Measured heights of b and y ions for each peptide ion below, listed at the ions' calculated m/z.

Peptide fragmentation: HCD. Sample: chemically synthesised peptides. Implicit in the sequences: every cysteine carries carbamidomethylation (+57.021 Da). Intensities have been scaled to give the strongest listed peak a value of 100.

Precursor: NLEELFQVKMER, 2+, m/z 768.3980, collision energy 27
175.119 20 y1
228.134 53 b2
304.162 9 y2
357.177 34 b3
435.202 29 y3
469.250 3 y7++
486.219 40 b4
525.792 10 y8++
563.297 32 y4
590.313 17 y9++
599.304 23 b5
654.834 60 y10++
662.365 28 y5
711.376 100 y11++
746.372 12 b6
790.424 57 y6
874.430 7 b7
937.492 87 y7
973.499 4 b8
1050.576 46 y8
1179.619 50 y9
1308.662 54 y10
1361.677 3 b11

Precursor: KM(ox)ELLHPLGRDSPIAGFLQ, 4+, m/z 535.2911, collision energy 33
147.076 100 y1
260.160 13 y2
276.138 2 b2
384.707 7 b6++
405.180 1 b3
433.234 1 b7++
465.247 1 b12+++
489.776 1 b8++
497.598 2 b13+++
518.264 1 b4
535.287 10 y5
535.292 10 b14+++
552.296 1 y10++
558.971 13 b15+++
577.979 50 b16+++
596.337 2 b10++
627.001 5 b17+++
631.348 5 b5
653.850 1 b11++
664.696 1 b18+++
697.366 4 b12++
745.424 1 y7
745.893 1 b13++
754.404 1 y14++
768.407 7 b6
802.435 7 b14++
837.953 3 b15++
865.460 1 b7
866.464 49 b16++
939.998 14 b17++

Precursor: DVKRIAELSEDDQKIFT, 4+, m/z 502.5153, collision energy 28
120.066 100 y1
215.103 7 b2
267.134 24 y2
318.689 2 y5++
338.198 1 b9+++
342.214 2 b6++
376.203 3 y6++
380.218 1 y3
406.735 8 b7++
463.277 24 b8++
499.299 3 b4
506.793 21 b9++
508.313 19 y4
543.281 4 b14+++
571.314 25 b10++
580.976 42 b15+++
628.828 46 b11++
629.999 21 b16+++
636.372 9 y5
683.420 4 b6
686.341 36 b12++
750.370 24 b13++
751.398 11 y6
812.462 6 b7
814.418 25 b14++
870.960 8 b15++
925.547 7 b8
1012.579 2 b9
1371.675 1 b12

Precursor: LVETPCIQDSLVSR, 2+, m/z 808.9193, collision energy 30
175.119 2 y1
213.160 34 b2
262.151 7 y2
342.202 15 b3
361.219 4 y3
443.250 9 b4
474.303 2 y4
539.271 3 y9++
540.303 1 b5
561.336 12 y5
587.798 74 y10++
638.322 18 y11++
676.362 10 y6
700.333 1 b6
752.377 1 y13++
804.421 21 y7
917.505 12 y8
941.476 1 b8
1077.536 11 y9
1174.589 100 y10
1275.636 17 y11
1404.679 16 y12

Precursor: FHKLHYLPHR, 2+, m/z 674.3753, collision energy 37
175.119 31 y1
285.135 100 b2
312.178 5 y2
409.231 32 y3
411.722 9 y6++
413.230 8 b3
522.315 21 y4
526.314 15 b4
532.312 9 y8++
600.841 6 y9++
685.378 37 y5
822.437 65 y6
935.521 67 y7
1063.616 53 y8

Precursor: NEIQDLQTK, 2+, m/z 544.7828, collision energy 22
147.113 4 y1
244.093 100 b2
248.160 12 y2
357.177 48 b3
366.698 3 y6++
376.219 9 y3
423.240 15 y7++
485.235 5 b4
487.761 4 y8++
489.303 9 y4
600.262 4 b5
604.330 30 y5
713.346 3 b6
732.389 87 y6
841.405 3 b7
845.473 91 y7
942.453 2 b8
974.515 2 y8

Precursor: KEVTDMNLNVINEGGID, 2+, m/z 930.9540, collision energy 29
134.045 2 y1
247.129 51 y2
258.145 7 b2
304.150 8 y3
357.213 24 b3
361.172 36 y4
458.261 14 b4
466.231 5 b8++
490.214 30 y5
523.253 33 b9++
572.787 51 b10++
573.288 38 b5
604.257 49 y6
629.329 8 b11++
704.328 28 b6
717.341 33 y7
750.872 42 b13++
779.383 8 b14++
807.893 14 b15++
816.410 7 y8
818.371 26 b7
864.435 4 b16++
931.455 78 b8
1045.498 59 b9
1144.567 100 b10
1257.651 68 b11
1371.694 13 b12
1500.736 3 b13

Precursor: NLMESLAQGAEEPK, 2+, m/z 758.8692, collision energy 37
147.113 23 y1
228.134 83 b2
244.166 100 y2
359.175 38 b3
373.208 9 y3
502.251 9 y4
573.288 9 y5
630.309 42 y6
829.405 40 y8
942.489 13 y9
1029.521 28 y10
1158.564 29 y11
1289.604 20 y12

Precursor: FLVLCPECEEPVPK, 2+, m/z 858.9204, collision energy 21
147.113 1 y1
244.166 26 y2
261.160 38 b2
343.234 1 y3
360.228 50 b3
440.287 9 y4
473.312 19 b4
542.753 5 y9++
569.329 3 y5
622.768 18 y10++
633.343 30 b5
679.310 15 y11++
698.372 1 y6
728.844 22 y12++
730.396 1 b6
785.386 2 y13++
858.403 9 y7
859.438 100 b7
987.445 1 y8
1019.469 1 b8
1084.498 72 y9
1148.511 1 b9
1244.529 36 y10
1277.554 3 b10
1357.613 19 y11
1374.607 1 b11
1456.681 5 y12
1473.675 8 b12

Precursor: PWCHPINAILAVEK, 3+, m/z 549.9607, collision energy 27
147.113 16 y1
276.155 17 y2
280.176 1 y5++
284.139 15 b2
291.118 9 b4++
336.718 1 y6++
339.644 15 b5++
375.224 10 y3
396.187 44 b6++
444.170 14 b3
446.261 21 y4
453.208 34 b7++
488.727 55 b8++
534.327 66 y10++
545.269 34 b9++
559.345 45 y5
581.229 59 b4
601.811 27 b10++
602.856 13 y11++
637.329 22 b11++
672.429 22 y6
678.282 3 b5
682.871 44 y12++
686.863 3 b12++
743.466 21 y7
751.385 1 b13++
775.911 63 y13++
791.366 4 b6
857.509 100 y8
905.409 2 b7
970.593 7 y9
976.446 11 b8
1067.646 22 y10
1089.530 7 b9
1202.614 1 b10
1204.705 3 y11
1273.651 4 b11

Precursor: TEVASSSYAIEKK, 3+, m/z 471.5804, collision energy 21
147.113 1 y1
231.098 32 b2
259.171 1 y4++
275.208 3 y2
294.689 1 y5++
330.166 4 b3
376.221 1 y6++
401.203 1 b4
404.250 1 y3
419.737 1 y7++
463.253 2 y8++
488.235 1 b5
506.769 10 y9++
517.334 2 y4
542.288 31 y10++
588.372 3 y5
591.822 100 y11++
656.343 10 y12++
662.299 1 b7
751.435 1 y6
825.362 1 b8
838.467 1 y7
896.400 1 b9
925.499 1 y8
1012.531 3 y9
1083.568 1 y10

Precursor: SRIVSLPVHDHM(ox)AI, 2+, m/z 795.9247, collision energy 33
244.140 17 b2
350.174 14 y3
487.233 25 y4
543.325 16 b5
552.812 57 b10++
621.341 100 b11++
656.409 60 b6
694.859 71 b12++
730.377 26 b13++
852.530 49 b8
935.440 23 y8
989.589 53 b9
1104.616 92 b10

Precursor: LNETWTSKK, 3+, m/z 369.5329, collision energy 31
147.113 56 y1
228.134 29 b2
275.208 13 y2
362.240 62 y3
463.287 100 y4
497.254 20 y8++
649.367 73 y5
750.414 61 y6
879.457 16 y7